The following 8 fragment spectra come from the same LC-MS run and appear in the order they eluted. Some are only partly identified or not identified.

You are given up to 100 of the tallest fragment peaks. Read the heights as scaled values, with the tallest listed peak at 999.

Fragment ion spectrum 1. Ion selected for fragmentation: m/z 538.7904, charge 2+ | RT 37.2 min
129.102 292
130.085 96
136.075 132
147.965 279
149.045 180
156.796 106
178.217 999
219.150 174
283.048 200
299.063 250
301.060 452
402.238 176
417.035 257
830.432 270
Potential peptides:
#1 VFDAK(+114.04)PSAK, 0.90
Calculated mass: 1075.5662 Da
Fragment ions:
402.238 → y_4
830.432 → y_7
129.102 → y_1-H2O
130.085 → y_1-NH3
219.150 → a_2

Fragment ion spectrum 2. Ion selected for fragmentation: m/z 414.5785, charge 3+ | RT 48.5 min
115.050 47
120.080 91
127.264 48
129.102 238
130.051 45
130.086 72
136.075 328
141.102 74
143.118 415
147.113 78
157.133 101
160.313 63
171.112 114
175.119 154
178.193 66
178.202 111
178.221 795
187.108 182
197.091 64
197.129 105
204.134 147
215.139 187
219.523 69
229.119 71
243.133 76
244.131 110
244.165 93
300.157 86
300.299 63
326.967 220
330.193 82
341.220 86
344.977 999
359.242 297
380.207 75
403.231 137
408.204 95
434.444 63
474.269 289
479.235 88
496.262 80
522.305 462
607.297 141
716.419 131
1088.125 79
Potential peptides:
#1 AVELLK(+114.04)AAQGK, 0.99
Calculated mass: 1240.7139 Da
Fragment ions:
147.113 → y_1
204.134 → y_2
403.231 → y_4
474.269 → y_5
716.419 → y_6
171.112 → b_2
300.157 → b_3
129.102 → y_1-H2O
130.086 → y_1-NH3
187.108 → y_2-NH3
143.118 → a_2
Further peaks fit a co-eluting peptide: GGGHVAQIYAIR/3 at m/z 414.56, with b_2 115.050, y_1 175.119, y_3 359.242, b_6 479.235, y_4 522.305, b_7 607.297

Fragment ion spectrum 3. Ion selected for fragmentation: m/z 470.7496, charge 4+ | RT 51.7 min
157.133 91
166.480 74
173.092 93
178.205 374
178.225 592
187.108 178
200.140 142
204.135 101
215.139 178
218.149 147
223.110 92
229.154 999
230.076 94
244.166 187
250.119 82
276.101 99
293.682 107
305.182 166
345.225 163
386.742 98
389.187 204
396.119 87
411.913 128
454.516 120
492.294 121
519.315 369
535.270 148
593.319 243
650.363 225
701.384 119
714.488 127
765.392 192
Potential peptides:
#1 KKDEISVDSLDFNK(+114.04)K, 0.55
#2 KKDEISVDSLDFNKK(+114.04), 0.05
Same sequence; the site is what is uncertain.
Fragment ions (top candidate):
650.363 → y_4
765.392 → y_5
701.384 → b_6

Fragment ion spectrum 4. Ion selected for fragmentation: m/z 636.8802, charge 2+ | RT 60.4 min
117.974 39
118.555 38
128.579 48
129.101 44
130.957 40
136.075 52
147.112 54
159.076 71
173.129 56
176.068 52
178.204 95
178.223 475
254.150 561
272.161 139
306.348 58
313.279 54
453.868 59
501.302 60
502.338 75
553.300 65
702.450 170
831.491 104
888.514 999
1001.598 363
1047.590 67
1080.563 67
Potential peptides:
#1 GTLLGESLK(+114.04)LK, 0.98
Calculated mass: 1271.7449 Da
Fragment ions:
147.112 → y_1
502.338 → y_3
702.450 → y_5
831.491 → y_6
888.514 → y_7
1001.598 → y_8
501.302 → y_8 2+
159.076 → b_2
272.161 → b_3
129.101 → y_1-H2O
254.150 → b_3-H2O
553.300 → b_6-H2O

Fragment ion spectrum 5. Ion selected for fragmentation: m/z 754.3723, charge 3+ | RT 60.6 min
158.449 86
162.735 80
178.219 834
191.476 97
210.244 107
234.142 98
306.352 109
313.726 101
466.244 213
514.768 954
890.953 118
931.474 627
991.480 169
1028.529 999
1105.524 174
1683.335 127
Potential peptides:
#1 TGSNEFK(+114.04)LNQPPEDGISSVK, 0.60
Fragment ions:
931.474 → y_9
466.244 → y_9 2+
1028.529 → y_10
514.768 → y_10 2+
991.480 → b_8
1105.524 → b_9

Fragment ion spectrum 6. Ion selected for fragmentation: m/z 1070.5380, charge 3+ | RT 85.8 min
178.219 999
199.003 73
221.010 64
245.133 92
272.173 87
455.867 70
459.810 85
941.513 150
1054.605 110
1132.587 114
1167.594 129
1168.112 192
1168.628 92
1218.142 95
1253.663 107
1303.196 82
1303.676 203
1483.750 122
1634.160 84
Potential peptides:
#1 LMNDMTAVALNYGIYK(+114.04)QDLPSLDEKPR, 0.60
Fragment ions:
272.173 → y_2
941.513 → y_8
1054.605 → y_9
1167.594 → y_19 2+
1303.196 → y_22 2+
245.133 → b_2

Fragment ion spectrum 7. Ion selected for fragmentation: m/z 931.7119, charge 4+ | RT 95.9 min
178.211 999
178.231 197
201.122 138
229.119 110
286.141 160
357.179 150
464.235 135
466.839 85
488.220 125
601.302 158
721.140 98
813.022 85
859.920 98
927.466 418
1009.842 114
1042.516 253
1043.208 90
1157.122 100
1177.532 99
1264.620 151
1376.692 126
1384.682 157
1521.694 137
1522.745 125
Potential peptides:
#1 DLGAMIVEQGTVLDRIDYNVEQSC(+57.02)IK(+114.04)TEDGLK, 0.60
Fragment ions:
1264.620 → y_10
229.119 → b_2
286.141 → b_3
357.179 → b_4
488.220 → b_5
601.302 → b_6
1522.745 → b_26-H2O 2+
201.122 → a_2
927.466 → parent-NH3 4+

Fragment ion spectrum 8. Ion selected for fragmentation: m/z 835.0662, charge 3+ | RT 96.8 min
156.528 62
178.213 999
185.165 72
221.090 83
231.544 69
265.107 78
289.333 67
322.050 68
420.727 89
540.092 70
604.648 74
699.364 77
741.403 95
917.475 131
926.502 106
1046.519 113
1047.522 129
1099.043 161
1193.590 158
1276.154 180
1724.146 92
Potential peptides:
#1 YGSPGNVTK(+114.04)EYFEFSEFFLK, 0.60
Fragment ions:
917.475 → y_7
1046.519 → y_8
1193.590 → y_9
221.090 → b_2
1047.522 → y_8 M+1

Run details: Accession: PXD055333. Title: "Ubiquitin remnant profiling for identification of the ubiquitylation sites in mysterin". Species sampled: Homo sapiens. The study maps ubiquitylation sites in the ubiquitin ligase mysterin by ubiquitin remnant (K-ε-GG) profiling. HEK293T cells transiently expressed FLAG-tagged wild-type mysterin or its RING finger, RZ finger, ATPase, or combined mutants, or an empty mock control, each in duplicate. Conditions of this sample: strain: HEK293T; material: cells; genotype: mysterin wild type overexpression; extract: K-ε-GG ubiquitin remnant peptide enrichment. Proteins were digested with trypsin. Instrument: Orbitrap Fusion Lumos (fragmentation by HCD).